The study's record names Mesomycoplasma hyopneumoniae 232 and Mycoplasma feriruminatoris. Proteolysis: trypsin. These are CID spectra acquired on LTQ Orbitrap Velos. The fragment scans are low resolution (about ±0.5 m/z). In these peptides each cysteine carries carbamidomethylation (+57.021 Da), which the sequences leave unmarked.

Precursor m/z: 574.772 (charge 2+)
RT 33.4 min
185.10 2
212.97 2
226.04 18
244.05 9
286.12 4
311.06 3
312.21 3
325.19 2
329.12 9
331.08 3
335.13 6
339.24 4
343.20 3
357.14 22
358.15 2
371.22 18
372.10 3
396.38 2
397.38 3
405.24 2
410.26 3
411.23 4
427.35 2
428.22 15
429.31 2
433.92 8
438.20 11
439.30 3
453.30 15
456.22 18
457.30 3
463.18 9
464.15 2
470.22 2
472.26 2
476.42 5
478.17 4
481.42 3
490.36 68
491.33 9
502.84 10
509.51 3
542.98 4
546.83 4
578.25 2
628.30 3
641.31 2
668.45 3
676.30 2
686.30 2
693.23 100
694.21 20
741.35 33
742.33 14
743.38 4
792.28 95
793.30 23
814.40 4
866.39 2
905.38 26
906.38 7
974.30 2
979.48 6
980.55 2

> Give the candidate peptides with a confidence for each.
1. GSVIVDDQCR: 99%

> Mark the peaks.
- 335.13: y_2 +CR
- 463.18: y_3 +Q
- 578.25: y_4 +D
- 693.23: y_5 +D
- 792.28: y_6 +V
- 905.38: y_7 +I
- 453.30: y_7++
- 502.84: y_8++ +V
- 244.05: b_3 +GSV
- 357.14: b_4 +I
- 456.22: b_5 +V
- 686.30: b_7 +DD
- 814.40: b_8 +Q
- 974.30: b_9 +C
- 226.04: b_3-H2O
- 339.24: b_4-H2O
- 438.20: b_5-H2O
- 329.12: a_4
- 428.22: a_5
- 358.15: b_4 iso1
- 439.30: b_5-H2O iso1
- 457.30: b_5 iso1
- 464.15: y_3 iso1
- 694.21: y_5 iso1
- 793.30: y_6 iso1
- 906.38: y_7 iso1

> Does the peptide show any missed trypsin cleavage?
No missed sites.